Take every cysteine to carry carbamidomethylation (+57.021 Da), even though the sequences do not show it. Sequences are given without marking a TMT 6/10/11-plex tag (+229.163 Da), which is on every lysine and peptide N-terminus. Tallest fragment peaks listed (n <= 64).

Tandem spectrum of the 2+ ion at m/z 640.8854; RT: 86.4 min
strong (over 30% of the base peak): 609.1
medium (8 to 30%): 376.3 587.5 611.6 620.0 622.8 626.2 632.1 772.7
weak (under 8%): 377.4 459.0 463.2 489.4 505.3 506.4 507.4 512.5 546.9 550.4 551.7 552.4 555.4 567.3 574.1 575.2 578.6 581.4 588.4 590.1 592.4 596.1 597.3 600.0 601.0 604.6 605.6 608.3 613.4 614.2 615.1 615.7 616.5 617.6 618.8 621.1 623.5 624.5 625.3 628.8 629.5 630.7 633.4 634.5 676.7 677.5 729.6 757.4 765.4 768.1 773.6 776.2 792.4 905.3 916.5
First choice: FSAQLEK
Certainty: low
Alternative assignments: QFSALEK (very low)
The evidence is split between these peptides.
Observed mass: 1279.756 Da
Explained peaks, assuming the first: 376.3 [y1] | 505.3 [y2] | 506.4 [y2 iso1] | 507.4 [a3] | 632.1 [prec-H2O++]

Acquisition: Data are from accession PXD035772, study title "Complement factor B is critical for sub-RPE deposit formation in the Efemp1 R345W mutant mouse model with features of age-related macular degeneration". The biological material was derived from Mus musculus. The proteins underwent trypsin digestion. Measured on Orbitrap Fusion Lumos (CID). Low-resolution MS/MS; allow 0.5 m/z on fragment masses.